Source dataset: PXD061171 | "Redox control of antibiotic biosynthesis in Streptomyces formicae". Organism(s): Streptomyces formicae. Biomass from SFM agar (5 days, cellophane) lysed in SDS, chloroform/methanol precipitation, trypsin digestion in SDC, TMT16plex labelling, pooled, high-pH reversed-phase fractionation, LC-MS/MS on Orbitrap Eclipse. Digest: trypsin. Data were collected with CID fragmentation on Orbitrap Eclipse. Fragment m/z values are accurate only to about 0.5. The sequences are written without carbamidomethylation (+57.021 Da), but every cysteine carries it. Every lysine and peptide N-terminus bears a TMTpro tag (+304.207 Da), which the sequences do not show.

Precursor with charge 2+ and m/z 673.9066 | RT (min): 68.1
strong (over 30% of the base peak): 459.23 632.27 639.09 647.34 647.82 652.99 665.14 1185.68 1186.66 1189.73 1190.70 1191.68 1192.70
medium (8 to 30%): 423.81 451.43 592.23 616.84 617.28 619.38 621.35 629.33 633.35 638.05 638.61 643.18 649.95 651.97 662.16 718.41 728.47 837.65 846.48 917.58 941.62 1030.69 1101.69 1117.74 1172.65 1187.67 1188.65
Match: TNVVQALAAR
ID confidence: 0.99
Competing matches: nothing close
Modified residues: only the fixed ones | Calculated monoisotopic mass: 1345.8002 Da | Share of listed intensity explained: 24% | Backbone bonds with an ion: 8 of 9 | Source protein: NADPH-dependent F420 reductase (KY5_2261c, A0A291Q6D1) | Location: 190-199 | Organism: Streptomyces formicae | Termini: one end was not made by the enzyme
Marked peaks:
- 619.38: b3
- 629.33: y6
- 665.14: precursor-H2O++
- 718.41: b4
- 728.47: y7
- 846.48: b5
- 917.58: b6
- 941.62: y9
- 1030.69: b7
- 1101.69: b8
- 1172.65: b9